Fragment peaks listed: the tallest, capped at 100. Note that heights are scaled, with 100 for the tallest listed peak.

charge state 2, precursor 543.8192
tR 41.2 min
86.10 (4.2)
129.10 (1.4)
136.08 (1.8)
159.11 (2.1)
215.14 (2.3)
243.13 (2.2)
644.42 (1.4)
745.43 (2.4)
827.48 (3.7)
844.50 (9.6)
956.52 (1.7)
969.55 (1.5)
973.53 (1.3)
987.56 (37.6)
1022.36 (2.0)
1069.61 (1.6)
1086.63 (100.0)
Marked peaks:
m/z 86.10: immonium L/I
m/z 215.14: a(2)
m/z 243.13: b(2)
m/z 644.42: y(5)
m/z 827.48: y(7)-NH3
m/z 844.50: y(7)
m/z 956.52: y(8)-NH3
m/z 969.55: b(8)
m/z 1086.63: precursor
Interpretation: IEAELTRRV
Confidence: secure, 99%
Chemical formula: C46H83N15O15 | Mass error: +4.2 ppm | Intensity explained: 72% | Backbone bonds with an ion: 3 of 8 | Protein match: HAUS augmin-like complex subunit 1 (HAUS1, Q96CS2) | Residues: 265-273 | Measured neutral mass: 1085.624 Da | Stretches of unproven order: I1-E2, A3-E4, L5-R8

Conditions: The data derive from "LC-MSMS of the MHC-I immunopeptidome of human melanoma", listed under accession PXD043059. The sample is from Homo sapiens. Sample conditions: extract: MHC class I immunoprecipitated peptides. No enzymatic digestion preceded the measurement of these peptides. Run on orbitrap.